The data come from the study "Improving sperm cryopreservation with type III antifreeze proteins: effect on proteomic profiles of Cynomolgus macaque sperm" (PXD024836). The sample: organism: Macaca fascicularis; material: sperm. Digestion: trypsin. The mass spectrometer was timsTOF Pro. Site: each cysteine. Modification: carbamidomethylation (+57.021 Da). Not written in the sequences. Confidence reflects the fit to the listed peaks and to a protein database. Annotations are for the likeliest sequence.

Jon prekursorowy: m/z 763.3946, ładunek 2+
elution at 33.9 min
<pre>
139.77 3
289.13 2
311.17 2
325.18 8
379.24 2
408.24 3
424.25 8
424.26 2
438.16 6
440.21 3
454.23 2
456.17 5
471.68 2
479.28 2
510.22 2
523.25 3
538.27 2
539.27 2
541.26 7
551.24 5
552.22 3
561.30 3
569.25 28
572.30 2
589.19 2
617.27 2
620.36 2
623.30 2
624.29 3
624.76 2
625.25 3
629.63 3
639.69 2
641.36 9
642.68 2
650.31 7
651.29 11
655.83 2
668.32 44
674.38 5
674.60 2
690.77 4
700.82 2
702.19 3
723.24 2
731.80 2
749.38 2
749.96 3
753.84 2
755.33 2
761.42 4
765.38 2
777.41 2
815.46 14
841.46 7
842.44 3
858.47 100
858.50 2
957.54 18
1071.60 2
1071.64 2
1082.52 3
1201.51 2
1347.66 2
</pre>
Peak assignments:
561.30	y4
674.38	y5
761.42	y6
858.47	y7
957.54	y8
479.28	y8^2
641.36	y11^2
456.17	b4
569.25	b5
668.32	b6
765.38	b7
841.46	y7-17
438.16	b4-18
551.24	b5-18
552.22	b5-17
650.31	b6-18
651.29	b6-17
541.26	a5
325.18	int. PNL
424.25	int. PNLV
440.21	int. DPNL
Putative peptide: EDPNLVPSITNK(carb)R (0.90)
Chemical formula: C64H108N20O23
Monoisotopic mass: 1524.7896 Da
Mass error: -9.8 ppm
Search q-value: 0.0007